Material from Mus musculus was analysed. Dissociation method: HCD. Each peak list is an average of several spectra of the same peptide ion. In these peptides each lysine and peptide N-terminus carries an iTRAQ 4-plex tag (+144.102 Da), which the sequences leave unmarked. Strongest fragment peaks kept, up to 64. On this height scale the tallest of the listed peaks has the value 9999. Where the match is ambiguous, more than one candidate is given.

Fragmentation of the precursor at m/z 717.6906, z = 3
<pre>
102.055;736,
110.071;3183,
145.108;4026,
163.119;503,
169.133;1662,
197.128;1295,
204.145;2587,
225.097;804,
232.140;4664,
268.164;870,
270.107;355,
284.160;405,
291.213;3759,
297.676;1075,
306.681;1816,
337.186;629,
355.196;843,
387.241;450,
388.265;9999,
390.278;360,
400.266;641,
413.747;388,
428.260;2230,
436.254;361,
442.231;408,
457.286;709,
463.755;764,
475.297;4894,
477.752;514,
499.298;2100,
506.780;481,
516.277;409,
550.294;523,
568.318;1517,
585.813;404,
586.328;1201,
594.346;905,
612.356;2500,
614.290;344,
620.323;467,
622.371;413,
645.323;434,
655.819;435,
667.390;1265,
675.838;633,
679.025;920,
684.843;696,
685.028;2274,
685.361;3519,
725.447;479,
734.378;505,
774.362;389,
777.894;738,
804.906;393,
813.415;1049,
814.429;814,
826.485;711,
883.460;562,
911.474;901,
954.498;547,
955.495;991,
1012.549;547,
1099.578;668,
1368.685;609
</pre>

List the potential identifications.
SPVASVES(+79.97)ASGETLHSPK 99%

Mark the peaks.
291.21 [y1 +K], 388.27 [y2 +P], 475.30 [y3 +S], 612.36 [y4 +H], 306.68 [y4^2], 826.49 [y6 +TL], 413.75 [y6^2], 1012.55 [y8 +GE], 506.78 [y8^2], 1099.58 [y9 +S], 550.29 [y9^2], 585.81 [y10^2 +A], 232.14 [b1 +S], 428.26 [b3 +PV], 499.30 [b4 +A], 586.33 [b5 +S], 457.29 [y3-18], 594.35 [y4-18], 297.68 [y4-18^2], 620.32 [y11-98^2], 1368.69 [y12-98], 684.84 [y12-98^2], 734.38 [y13-98^2], 774.36 [y13-18^2], 777.89 [y14-98^2], 813.42 [y15-98^2], 911.47 [y17-98^2], 568.32 [b5-18], 667.39 [b6-18], 883.46 [b8-98], 954.50 [b9-98], 204.15 [a1], 400.27 [a3], 685.03 [parent-98^3], 169.13 [internal PV-28], 197.13 [internal PV], 225.10 [internal HS], 268.16 [internal PVA], 355.20 [internal PVAS], 102.06 [imm. E], 110.07 [imm. H], 145.11 [tag ion], 685.36 [parent-98^3 isotope]